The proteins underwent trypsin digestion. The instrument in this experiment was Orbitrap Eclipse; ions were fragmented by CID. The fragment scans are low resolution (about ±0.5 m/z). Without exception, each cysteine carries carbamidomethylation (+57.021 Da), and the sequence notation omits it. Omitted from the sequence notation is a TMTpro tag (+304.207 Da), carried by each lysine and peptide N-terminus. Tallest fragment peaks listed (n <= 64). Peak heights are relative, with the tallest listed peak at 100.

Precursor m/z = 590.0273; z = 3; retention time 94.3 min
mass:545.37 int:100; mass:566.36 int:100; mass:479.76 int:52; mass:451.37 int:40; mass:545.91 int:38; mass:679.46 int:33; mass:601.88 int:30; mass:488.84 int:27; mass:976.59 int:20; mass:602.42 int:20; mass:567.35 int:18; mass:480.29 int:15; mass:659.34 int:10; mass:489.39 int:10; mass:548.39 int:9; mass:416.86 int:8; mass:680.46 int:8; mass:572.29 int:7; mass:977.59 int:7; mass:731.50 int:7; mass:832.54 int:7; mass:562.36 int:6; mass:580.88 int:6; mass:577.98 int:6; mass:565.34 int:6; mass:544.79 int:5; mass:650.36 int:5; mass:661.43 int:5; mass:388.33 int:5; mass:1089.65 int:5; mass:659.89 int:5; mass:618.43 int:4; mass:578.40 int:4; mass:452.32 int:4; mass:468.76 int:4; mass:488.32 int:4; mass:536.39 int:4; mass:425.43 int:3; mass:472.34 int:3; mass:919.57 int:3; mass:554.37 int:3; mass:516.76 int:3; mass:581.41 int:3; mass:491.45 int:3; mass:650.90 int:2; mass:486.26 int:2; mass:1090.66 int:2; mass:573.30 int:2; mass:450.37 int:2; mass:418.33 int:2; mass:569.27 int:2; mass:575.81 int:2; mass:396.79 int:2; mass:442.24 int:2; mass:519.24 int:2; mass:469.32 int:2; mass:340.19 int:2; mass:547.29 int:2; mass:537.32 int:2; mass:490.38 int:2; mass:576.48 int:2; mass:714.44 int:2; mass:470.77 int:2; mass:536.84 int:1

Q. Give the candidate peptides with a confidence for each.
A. IAELTSGLLDK (confidence 0.99)

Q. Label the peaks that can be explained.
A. b1 = 418.33; y5(2+) = 425.43; y1 = 451.37; y1 isotope = 452.32; y6(2+) = 468.76; b7-18(2+) = 479.76; b7(2+) = 488.84; b2 = 489.39; b2 isotope = 490.38; b8-18(2+) = 536.39; b8(2+) = 545.37; y2-18 = 548.39; y2 = 566.36; y2 isotope = 567.35; b9(2+) = 601.88; b3 = 618.43; b10-18(2+) = 650.36; b10(2+) = 659.34; y3-18 = 661.43; y3 = 679.46; y3 isotope = 680.46; b4 = 731.50; b5 = 832.54; b6 = 919.57; b7 = 976.59; b7 isotope = 977.59; b8 = 1089.65; b8 isotope = 1090.66

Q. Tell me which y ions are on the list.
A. y1, y2, y3, y5 and y6.